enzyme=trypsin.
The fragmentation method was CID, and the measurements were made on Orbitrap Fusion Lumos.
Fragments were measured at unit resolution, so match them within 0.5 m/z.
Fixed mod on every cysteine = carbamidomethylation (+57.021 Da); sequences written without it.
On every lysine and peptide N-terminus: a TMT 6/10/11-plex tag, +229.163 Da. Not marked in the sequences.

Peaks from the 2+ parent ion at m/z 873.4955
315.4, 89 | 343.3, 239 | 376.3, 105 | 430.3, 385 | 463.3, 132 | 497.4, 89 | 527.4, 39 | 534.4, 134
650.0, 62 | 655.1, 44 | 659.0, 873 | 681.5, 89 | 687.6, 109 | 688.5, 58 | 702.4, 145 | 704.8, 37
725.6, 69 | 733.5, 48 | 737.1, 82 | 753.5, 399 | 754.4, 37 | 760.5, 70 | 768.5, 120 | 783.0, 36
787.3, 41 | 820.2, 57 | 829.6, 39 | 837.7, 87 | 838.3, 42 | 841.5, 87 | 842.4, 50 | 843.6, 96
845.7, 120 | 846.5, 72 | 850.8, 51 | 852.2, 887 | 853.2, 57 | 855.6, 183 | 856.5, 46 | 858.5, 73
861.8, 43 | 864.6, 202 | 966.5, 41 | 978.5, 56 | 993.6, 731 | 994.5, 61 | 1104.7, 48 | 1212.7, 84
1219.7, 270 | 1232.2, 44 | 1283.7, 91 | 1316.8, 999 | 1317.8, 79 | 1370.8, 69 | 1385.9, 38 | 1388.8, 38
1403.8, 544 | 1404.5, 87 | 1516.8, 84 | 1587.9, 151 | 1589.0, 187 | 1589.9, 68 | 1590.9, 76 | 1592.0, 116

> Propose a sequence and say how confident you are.
ISPPEPQSFASK
Certainty: very high, 99%

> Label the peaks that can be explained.
a1+: 315.4
b1+: 343.3
y1+: 376.3
b2+: 430.3
y2+: 463.3
y7++: 497.4
b3+: 527.4
y3+: 534.4
y10-H2O++: 650.0
y10++: 659.0
y4+: 681.5
y11++: 702.4
a5+: 725.6
b5+: 753.5
b5+ isotope: 754.4
y5+: 768.5
prec-H2O++: 864.6
b7+: 978.5
y7+: 993.6
y7+ isotope: 994.5
y8-H2O+: 1104.7
b9+: 1212.7
y9+: 1219.7
b10+: 1283.7
y10+: 1316.8
y10+ isotope: 1317.8
b11+: 1370.8
y11-H2O+: 1385.9
y11+: 1403.8

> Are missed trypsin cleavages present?
None present.

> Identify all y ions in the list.
y1, y2, y3, y4, y5, y7, y9, y10 and y11.